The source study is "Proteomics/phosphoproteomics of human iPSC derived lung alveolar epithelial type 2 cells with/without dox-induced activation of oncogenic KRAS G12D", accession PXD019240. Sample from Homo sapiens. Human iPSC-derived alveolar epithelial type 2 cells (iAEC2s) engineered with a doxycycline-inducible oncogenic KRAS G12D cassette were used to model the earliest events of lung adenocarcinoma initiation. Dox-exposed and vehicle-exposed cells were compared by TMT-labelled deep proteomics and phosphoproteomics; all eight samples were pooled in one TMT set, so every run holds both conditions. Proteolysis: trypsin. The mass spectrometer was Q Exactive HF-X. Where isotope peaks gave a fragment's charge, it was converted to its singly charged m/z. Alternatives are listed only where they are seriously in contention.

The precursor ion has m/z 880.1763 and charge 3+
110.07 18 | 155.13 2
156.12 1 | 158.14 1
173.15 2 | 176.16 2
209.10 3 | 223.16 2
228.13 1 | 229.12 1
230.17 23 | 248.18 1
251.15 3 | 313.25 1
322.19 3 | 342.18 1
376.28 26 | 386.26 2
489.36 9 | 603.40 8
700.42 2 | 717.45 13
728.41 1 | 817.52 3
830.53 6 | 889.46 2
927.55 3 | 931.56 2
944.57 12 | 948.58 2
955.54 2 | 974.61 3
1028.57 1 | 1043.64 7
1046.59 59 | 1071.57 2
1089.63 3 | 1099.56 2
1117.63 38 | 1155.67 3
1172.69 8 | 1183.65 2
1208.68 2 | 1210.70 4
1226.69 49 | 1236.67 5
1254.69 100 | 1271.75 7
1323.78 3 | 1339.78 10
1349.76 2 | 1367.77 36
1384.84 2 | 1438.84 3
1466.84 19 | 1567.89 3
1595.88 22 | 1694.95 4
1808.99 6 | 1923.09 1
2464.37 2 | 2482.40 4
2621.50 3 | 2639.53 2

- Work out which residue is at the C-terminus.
  Lysine (K).

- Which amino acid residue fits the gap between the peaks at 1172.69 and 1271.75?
  Spacing 99.06 -> valine (V), residue mass 99.07.

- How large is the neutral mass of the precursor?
  2637.507 Da, from (m/z − 1.00728) × 3.

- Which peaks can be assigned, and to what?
  376.28 → y1
489.36 → y2
603.40 → y3
717.45 → y4
830.53 → y5
944.57 → y6
1043.64 → y7
1172.69 → y8
1271.75 → y9
1384.84 → y10
817.52 → b3
931.56 → b4
1046.59 → b5
1117.63 → b6
1254.69 → b7
1367.77 → b8
1466.84 → b9
1595.88 → b10
1694.95 → b11
1808.99 → b12
700.42 → y4-NH3
927.55 → y6-NH3
1155.67 → y8-NH3
1028.57 → b5-H2O
1236.67 → b7-H2O
1349.76 → b8-H2O
1089.63 → a6
1226.69 → a7
1339.78 → a8
1438.84 → a9
1567.89 → a10
209.10 → internal AH
223.16 → internal HL-CO
228.13 → internal NL
229.12 → internal VE
251.15 → internal HL
322.19 → internal AHL
342.18 → internal NLN
110.07 → immonium H
230.17 → whole tag

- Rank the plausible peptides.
  (tmt)-TK(tmt)ENDAHLVEVNLNNIK(tmt)
Match confidence: 99%
Next best: none

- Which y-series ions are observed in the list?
  y1, y2, y3, y4, y5, y6, y7, y8, y9 and y10.

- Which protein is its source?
  Tropomodulin-3 (TMOD3, Q9NYL9), residues 193 to 209.

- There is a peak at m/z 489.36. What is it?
  The ion at m/z 489.36 is y2, corresponding to the last 2 residues (IK), charge 1+.